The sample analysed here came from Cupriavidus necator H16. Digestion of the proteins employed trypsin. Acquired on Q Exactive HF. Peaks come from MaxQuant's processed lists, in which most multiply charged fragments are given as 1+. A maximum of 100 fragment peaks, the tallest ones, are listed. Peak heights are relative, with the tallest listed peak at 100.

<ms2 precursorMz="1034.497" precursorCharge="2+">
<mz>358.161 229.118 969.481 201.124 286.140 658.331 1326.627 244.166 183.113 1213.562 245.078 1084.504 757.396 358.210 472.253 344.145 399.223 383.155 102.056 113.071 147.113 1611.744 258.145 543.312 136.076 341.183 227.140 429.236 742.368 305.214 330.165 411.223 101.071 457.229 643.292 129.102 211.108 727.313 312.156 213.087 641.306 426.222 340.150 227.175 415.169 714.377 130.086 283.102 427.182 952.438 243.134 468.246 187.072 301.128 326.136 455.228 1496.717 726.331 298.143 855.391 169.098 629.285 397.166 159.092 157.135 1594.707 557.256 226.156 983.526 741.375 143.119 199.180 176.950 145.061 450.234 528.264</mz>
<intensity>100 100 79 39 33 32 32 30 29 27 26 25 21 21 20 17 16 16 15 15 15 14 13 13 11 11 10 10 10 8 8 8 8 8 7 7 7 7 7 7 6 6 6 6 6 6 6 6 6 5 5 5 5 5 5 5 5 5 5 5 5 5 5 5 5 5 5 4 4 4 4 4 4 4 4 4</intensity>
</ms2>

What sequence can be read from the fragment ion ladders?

The precursor at m/z 1034.497 with charge 2+ has a neutral mass of 2066.979 Da.

y series, C-terminal end first, starting from the mass of water plus a proton (19.018):
y1 147.113: +128.095 = K
y2 244.166: +97.053 = P
y3 358.210: +114.044 = N
y4 472.253: +114.043 = N
y5 658.331: +186.078 = W
y6 757.396: +99.065 = V
y8 969.481: +212.085 = perhaps D + P (order unknown)
y9 1084.504: +115.023 = D
y10 1213.562: +129.058 = E
y11 1326.627: +113.065 = L/I
y13 1496.717: +170.090 = perhaps A + V, or G + L/I (order unknown)
y14 1611.744: +115.027 = a mass that would fit D
Final y -> MH+: 456.24 = unidentified residues

b ladder, read from the N-terminal end, beginning with a proton (1.007):
b2 229.118: +228.111 = perhaps D + L/I, or E + V, or M + P (order unknown)
b3 358.161: +129.043 = E
b4 457.229: +99.068 = V
b6 629.285: +172.056 = perhaps D + G (order unknown)
b7 742.368: +113.083 = L/I

From b 629.285, y 1496.717 and the neutral mass: 57.01 = G

Combined: [228.111 Da]EV[115.027 Da]GLLED[212.085 Da]VWNNPK. These steps give only the mass of each gap. L = Leu or Ile.

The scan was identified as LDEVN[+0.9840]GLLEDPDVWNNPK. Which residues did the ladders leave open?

228.111 Da is LD, whose residues add up to 228.111.
115.027 Da is N[+0.9840], whose residues add up to 115.027.
212.085 Da is PD, whose residues add up to 212.080.
The peptide's calculated mass is 2066.980 Da.

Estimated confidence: 0.99
Identified fragments: imm(E) = 102.056, y1-18 = 129.102, y1-17 = 130.086, y1 = 147.113, imm(W) = 159.092, internal-LL-28 = 199.180, a2 = 201.124, b2-18 = 211.108, internal-DP = 213.087, y2-18 = 226.156, y2-17 = 227.140, internal-LL = 227.175, b2 = 229.118, internal-LE = 243.134, y2 = 244.166, internal-DE = 245.078, internal-N[+0.9840]GL = 286.140, internal-WN = 301.128, internal-PDV = 312.156, internal-DEV-18 = 326.136, a3 = 330.165, b3-18 = 340.150, y3-17 = 341.183, internal-DEV = 344.145, b3 = 358.161, y3 = 358.210, internal-N[+0.9840]GLL = 399.223, internal-WNN = 415.169, internal-DPDV = 427.182, a4 = 429.236, y4-17 = 455.228, b4 = 457.229, y4 = 472.253, b6 = 629.285, y5-17 = 641.306, y5 = 658.331, b7 = 742.368, y6 = 757.396, y7-17 = 855.391, y8-17 = 952.438, y8 = 969.481, y9 = 1084.504, y10 = 1213.562, y11 = 1326.627, y13 = 1496.717, y14-17 = 1594.707, y14 = 1611.744